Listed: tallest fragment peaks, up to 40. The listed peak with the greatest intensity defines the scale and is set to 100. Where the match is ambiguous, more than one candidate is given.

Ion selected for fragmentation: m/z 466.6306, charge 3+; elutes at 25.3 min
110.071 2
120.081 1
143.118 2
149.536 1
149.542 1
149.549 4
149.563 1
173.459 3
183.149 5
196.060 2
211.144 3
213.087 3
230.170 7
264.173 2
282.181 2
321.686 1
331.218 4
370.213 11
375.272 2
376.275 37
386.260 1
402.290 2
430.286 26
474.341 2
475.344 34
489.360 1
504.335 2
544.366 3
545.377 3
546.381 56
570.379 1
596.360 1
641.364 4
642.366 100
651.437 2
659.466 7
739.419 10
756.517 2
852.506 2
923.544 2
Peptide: (tmt)-TVPDPLAVK(tmt) 99%
Modifications: a TMT 6/10/11-plex tag on the N-terminus and a TMT 6/10/11-plex tag on K9
Formula: C59[13C]8H114N12[15N]2O17
Theoretical neutral mass: 1396.8695 Da
Intensity explained: 85%
Backbone bonds with an ion: 7 of 8
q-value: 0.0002
From protein: Disintegrin and metalloproteinase domain-containing protein 32 (ADAM32, Q8TC27)
Organism: Homo sapiens
Measured neutral mass: 1396.870 Da
Order not fixed by the main ion series: P3-D4
Peak identities:
183.15 PL-28 internal
211.14 PL internal
213.09 PD internal
230.17 intact tag
282.18 PLA internal
331.22 b1
376.28 y1
402.29 a2
430.29 b2
475.34 y2
546.38 y3
642.37 b4
659.47 y4
739.42 b5
756.52 y5
852.51 b6
923.54 b7

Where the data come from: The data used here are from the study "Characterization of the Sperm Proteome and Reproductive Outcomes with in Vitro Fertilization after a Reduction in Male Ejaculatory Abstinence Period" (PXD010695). Biological source: Homo sapiens. Sample details: material: sperm from semen; clinical group: normal. Protein digestion was performed with trypsin. Acquired on Orbitrap Fusion with HCD.